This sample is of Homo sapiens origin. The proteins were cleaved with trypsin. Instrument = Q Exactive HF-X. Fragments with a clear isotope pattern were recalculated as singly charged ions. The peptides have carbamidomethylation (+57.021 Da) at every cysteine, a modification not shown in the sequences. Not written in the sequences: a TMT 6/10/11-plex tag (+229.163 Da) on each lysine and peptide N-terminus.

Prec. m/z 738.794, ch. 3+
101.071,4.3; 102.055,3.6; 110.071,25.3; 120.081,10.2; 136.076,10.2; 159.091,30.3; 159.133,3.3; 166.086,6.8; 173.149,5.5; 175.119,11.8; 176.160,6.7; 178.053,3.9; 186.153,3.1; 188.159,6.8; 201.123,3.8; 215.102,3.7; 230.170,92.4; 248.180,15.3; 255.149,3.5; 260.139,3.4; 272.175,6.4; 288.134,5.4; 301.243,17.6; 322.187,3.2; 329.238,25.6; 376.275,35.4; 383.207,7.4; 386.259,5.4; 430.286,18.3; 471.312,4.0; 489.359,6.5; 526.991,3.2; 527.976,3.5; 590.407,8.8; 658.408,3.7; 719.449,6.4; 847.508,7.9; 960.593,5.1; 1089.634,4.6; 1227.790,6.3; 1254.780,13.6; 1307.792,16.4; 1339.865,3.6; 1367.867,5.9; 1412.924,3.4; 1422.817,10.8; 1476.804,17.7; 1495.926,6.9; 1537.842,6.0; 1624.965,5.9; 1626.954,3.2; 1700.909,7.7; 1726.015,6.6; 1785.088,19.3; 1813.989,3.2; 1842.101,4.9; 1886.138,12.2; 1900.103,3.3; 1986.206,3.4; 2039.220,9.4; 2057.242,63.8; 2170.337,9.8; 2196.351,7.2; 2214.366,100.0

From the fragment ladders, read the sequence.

Taking the precursor at m/z 738.794 with its charge of 3+, we get a neutral mass of 2213.360 Da.

y ions in order from the C-terminus, measured from water plus a proton (19.018):
y1 376.275: +357.257 = K(+229.16)
y2 489.359: +113.084 = L/I
y3 590.407: +101.048 = T
y4 719.449: +129.042 = E
y5 847.508: +128.059 = Q
y6 960.593: +113.085 = L/I
y7 1089.634: +129.041 = E
y 1785.088: +695.454 = a gap, left open
y 1886.138: +101.050 = T
Taking the last y ion from MH+ leaves 328.23 = V with the terminal +229.16

The b ions, taken from the N-terminus, build up from a proton (1.007):
b1 329.238: +328.231 = V with the terminal +229.16
b2 430.286: +101.048 = T
b 1254.780: +824.494 = a gap, left open
b 1367.867: +113.087 = L/I
b 1495.926: +128.059 = Q
b 1624.965: +129.039 = E
b 1726.015: +101.050 = T
Gap from the last b ion to MH+ - H2O: 470.34 = perhaps K(+229.16) + L/I (order unknown)

So far the sequence reads VT(695.454 Da)ELQETLK, with masses in place of the unread parts. Each L may be isoleucine.

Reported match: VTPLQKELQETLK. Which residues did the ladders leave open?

Gap 695.454 -> PLQK(tmt) (695.453)
Its calculated mass is 2213.360 Da, and the precursor gives 2213.360.

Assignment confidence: confident
Peak annotations: 101.071 Imm-Q, 102.055 Imm-E, 230.170 intact tag, 301.243 a1, 329.238 b1, 376.275 y1, 430.286 b2, 489.359 y2, 590.407 y3, 719.449 y4, 847.508 y5, 960.593 y6, 1089.634 y7, 1254.780 b7, 1339.865 a8, 1367.867 b8, 1495.926 b9, 1624.965 b10, 1726.015 b11, 1785.088 y11, 1886.138 y12, 2214.366 precursor